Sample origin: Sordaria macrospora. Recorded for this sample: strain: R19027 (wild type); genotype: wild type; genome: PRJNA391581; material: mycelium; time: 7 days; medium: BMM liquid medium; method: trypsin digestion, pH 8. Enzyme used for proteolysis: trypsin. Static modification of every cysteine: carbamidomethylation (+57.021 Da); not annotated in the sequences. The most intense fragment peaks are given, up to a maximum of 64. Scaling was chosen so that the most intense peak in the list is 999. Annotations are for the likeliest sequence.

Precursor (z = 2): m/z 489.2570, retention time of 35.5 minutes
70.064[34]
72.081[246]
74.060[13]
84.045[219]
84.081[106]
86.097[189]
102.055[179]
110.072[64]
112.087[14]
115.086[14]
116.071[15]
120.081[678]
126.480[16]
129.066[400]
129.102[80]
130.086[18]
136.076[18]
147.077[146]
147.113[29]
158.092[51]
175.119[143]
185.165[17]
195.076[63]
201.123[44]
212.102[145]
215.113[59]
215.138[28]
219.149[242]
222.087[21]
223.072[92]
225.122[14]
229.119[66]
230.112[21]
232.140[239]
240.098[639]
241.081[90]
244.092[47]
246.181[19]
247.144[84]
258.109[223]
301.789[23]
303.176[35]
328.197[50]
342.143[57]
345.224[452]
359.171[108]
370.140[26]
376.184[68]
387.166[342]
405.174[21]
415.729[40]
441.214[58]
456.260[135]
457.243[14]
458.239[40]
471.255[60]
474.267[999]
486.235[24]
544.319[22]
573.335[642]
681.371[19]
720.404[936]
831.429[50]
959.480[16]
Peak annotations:
72.081,V immonium
84.045,E-H2O immonium
86.097,L/I immonium
102.055,a1
112.087,R-NH3 immonium
120.081,F immonium
158.092,y1-NH3
175.119,y1
201.123,internal VE-CO
215.113,y2-NH3
219.149,internal FV-CO
229.119,internal VE
230.112,a2
232.140,y2
240.098,b2-H2O
241.081,b2-NH3
247.144,internal FV
258.109,b2
328.197,y3-NH3
345.224,y3
376.184,internal FVE
387.166,b3-H2O
405.174,b3
415.729,y7-H2O^2
456.260,y4-H2O
457.243,y4-NH3
474.267,y4
486.235,b4-H2O
573.335,y5
720.404,y6
831.429,y7-NH3
Rank 1: EQFVELGR
Certainty: secure, 99%
Other possibilities: -
Modifications: none
Elemental formula: C43H68N12O14
Calculated monoisotopic mass: 976.4978 Da
Share of listed intensity explained: 79%
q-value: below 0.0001
Protein: Uncharacterized protein (SMACR_00428, A0A8S8ZR55)